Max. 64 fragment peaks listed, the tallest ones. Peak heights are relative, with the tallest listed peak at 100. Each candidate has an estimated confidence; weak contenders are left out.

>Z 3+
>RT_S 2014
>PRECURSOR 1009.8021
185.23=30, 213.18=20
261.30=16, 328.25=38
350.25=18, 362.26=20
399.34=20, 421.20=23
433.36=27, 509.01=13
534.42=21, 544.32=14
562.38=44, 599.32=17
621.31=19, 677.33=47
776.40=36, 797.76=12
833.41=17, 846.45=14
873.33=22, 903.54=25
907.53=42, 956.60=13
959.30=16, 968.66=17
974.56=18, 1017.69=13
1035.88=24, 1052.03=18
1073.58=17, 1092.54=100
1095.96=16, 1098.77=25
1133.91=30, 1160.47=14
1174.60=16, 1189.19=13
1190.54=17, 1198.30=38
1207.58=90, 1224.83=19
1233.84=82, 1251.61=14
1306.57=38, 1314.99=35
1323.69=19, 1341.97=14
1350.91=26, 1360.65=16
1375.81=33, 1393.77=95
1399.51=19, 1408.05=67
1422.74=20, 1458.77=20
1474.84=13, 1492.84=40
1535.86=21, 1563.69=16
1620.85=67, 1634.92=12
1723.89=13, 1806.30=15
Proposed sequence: IVDAYAEAMEEGKGAVSVDGQMVDEATNK, 99%
Modifications: none; Mass error: -0.1 ppm; Explained intensity: 72%; Cleavages seen: 20 of 28; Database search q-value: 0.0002; Order not shown by the fragments: I1-V2, Y5-A6, M9-E11, G12-K13, G20-Q21, D24-E25, N28-K29
Explained peaks:
185.23,a2
213.18,b2
261.30,y2
328.25,b3
362.26,y3
399.34,b4
433.36,y4
534.42,a5
544.32,b5-H2O or y5-H2O
562.38,y5 or b5
677.33,y6
776.40,y7
833.41,b8
903.54,y18++
907.53,y8
1017.69,y9-H2O
1052.03,b21-H2O++
1092.54,y10
1133.91,y22++
1189.19,y23-H2O++
1190.54,y11-NH3
1198.30,y23++
1207.58,y11
1224.83,b24-H2O++ or y24-H2O++
1233.84,y24++ or b24++
1251.61,a12
1306.57,y12
1314.99,y25++
1350.91,y26++
1393.77,y13
1408.05,y27++
1492.84,y14
1535.86,b15
1563.69,y15
1620.85,y16
1634.92,b16

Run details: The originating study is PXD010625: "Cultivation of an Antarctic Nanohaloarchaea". Conditions of this sample: run type: fraction series; organism: Candidatus Nanohaloarchaeum antarcticus with Halorubrum lacusprofundi (enrichment co-culture); material: cells (whole cell protein extract); extract: SDS-PAGE gel slice, in-gel trypsin digest; fraction: gel slice 52-95 kDa. Digestion protease: trypsin. Tandem mass spectra were obtained on Orbitrap Fusion Lumos. Fragment tolerance: 0.5 m/z.